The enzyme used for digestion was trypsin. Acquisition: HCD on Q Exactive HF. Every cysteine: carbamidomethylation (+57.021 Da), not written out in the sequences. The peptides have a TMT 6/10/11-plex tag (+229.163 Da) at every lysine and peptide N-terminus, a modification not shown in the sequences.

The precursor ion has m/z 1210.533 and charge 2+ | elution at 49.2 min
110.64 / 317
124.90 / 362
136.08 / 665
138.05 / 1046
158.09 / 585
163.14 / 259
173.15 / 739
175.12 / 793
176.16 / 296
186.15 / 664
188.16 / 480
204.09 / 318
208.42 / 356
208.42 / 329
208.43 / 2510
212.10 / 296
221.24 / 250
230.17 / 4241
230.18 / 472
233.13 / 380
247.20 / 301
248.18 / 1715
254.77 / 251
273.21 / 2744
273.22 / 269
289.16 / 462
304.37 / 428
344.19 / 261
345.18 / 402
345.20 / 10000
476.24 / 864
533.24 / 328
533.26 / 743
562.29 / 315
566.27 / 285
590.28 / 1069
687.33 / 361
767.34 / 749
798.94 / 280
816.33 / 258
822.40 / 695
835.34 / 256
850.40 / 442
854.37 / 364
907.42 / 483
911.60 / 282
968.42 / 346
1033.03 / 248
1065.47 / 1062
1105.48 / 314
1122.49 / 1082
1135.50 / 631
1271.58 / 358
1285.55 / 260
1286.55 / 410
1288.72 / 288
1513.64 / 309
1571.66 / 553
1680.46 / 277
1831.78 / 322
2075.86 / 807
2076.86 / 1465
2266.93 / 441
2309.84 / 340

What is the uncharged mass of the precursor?
Taking the proton mass 1.00728 off the m/z and then multiplying by 2 gives 2419.051 Da.

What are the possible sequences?
N(+0.98)MGGPYGGGNYGPGGSGGSGGYGGR
Assignment confidence: high

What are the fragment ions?
136.08 -> immonium Y | 158.09 -> y1-NH3 | 175.12 -> y1 | 212.10 -> int(GGP) | 230.17 -> cleaved tag | 289.16 -> y3 | 345.20 -> b1 | 476.24 -> b2 | 533.24 -> y13(2+) | 533.26 -> b3 | 562.29 -> a4 | 566.27 -> y6 | 590.28 -> b4 | 687.33 -> b5 | 767.34 -> y9 | 822.40 -> a6 | 850.40 -> b6 | 854.37 -> y10 | 907.42 -> b7 | 968.42 -> y12 | 1065.47 -> y13 | 1122.49 -> y14 | 1135.50 -> b10 | 1285.55 -> y15 | 1286.55 -> y15+i | 1513.64 -> y18 | 2075.86 -> y24 | 2076.86 -> y24+i

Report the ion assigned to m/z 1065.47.
Assignment for m/z 1065.47: y13, i.e. the last 13 residues (PGGSGGSGGYGGR), charge 1+.

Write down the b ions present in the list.
b1, b2, b3, b4, b5, b6, b7 and b10.

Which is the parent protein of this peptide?
Heterogeneous nuclear ribonucleoproteins A2/B1 (HNRNPA2B1, P22626), residues 326 to 350.

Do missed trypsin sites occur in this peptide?
No.